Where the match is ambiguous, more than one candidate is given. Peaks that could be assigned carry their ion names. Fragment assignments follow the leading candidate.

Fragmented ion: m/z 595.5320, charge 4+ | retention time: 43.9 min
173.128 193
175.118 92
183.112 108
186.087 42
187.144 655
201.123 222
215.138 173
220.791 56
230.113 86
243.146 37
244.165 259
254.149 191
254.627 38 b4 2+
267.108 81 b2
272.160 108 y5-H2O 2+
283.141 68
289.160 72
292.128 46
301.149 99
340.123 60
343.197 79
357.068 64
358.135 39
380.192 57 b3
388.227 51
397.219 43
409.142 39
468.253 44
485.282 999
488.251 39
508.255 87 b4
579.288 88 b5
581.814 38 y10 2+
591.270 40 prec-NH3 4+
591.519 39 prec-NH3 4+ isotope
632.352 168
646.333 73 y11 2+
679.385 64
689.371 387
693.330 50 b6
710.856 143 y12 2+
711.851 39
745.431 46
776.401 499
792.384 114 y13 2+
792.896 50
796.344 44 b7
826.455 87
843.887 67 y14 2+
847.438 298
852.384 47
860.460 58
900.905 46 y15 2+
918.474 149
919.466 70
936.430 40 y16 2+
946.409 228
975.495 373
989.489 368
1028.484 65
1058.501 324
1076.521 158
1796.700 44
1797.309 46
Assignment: HELQANCYEEVKDRCTLAEK
Assignment confidence: 90%
Modified residues: none
Chemical formula: C99H159N29O35S2
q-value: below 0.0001
Precursor neutral mass: 2378.099 Da

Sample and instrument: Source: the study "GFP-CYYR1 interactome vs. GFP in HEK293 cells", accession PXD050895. The sample derives from Homo sapiens. The sample: strain: HEK293; material: cell lysate; extract: GFP-Trap affinity pull-down. The sample was digested using trypsin. Instrument = Q Exactive HF-X; fragmentation = HCD.